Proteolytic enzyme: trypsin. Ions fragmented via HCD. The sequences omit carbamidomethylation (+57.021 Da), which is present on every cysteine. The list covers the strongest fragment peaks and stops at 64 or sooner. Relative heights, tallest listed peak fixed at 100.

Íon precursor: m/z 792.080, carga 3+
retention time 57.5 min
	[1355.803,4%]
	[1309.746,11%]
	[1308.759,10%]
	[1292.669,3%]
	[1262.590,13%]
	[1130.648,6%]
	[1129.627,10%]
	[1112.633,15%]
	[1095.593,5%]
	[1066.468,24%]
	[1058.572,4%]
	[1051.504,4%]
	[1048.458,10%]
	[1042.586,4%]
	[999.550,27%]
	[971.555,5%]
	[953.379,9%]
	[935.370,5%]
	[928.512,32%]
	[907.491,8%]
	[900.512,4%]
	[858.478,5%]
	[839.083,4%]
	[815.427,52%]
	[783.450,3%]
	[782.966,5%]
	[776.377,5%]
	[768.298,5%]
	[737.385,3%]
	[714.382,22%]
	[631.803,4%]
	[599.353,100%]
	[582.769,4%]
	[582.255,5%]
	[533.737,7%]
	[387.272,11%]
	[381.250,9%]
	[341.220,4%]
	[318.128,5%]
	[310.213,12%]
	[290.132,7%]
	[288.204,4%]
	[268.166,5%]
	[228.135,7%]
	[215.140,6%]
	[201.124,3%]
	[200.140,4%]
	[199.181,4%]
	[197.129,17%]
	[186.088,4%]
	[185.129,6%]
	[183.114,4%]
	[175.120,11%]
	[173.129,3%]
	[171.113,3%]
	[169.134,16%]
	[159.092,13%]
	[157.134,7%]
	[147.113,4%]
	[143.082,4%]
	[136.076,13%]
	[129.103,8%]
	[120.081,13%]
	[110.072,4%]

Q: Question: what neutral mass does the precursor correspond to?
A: The value is 2373.218 Da, the product of (m/z − 1.00728) and 3.

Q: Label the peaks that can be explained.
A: y5+ (599.353) | y7+ (815.427) | y8+ (928.512) | y9+ (999.550) | b9+ (1066.468) | y6+ (714.382) | internal PV (197.129) | internal PV-CO (169.134) | y10+ (1112.633) | b11+ (1262.590) | Y immonium (136.076) | W immonium (159.092) | internal LPV (310.213) | y3+ (387.272) | y1+ (175.120) | y12+ (1308.759) | b9-H2O+ (1048.458) | b8+ (953.379) | internal PVLA (381.250) | internal LA-CO (157.134) | a2+ (290.132) | internal LA (185.129) | internal IT (215.140) | b8-H2O+ (935.370) | b2+ (318.128) | b6+ (768.298) | y2+ (288.204) | internal GQ (186.088)

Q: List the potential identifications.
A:
- MWGTYEGQLPVLAITDPDVIR, 0.99

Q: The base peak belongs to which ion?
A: The annotation at m/z 599.353 is y5+, which stands for the last 5 residues (PDVIR), charge 1+.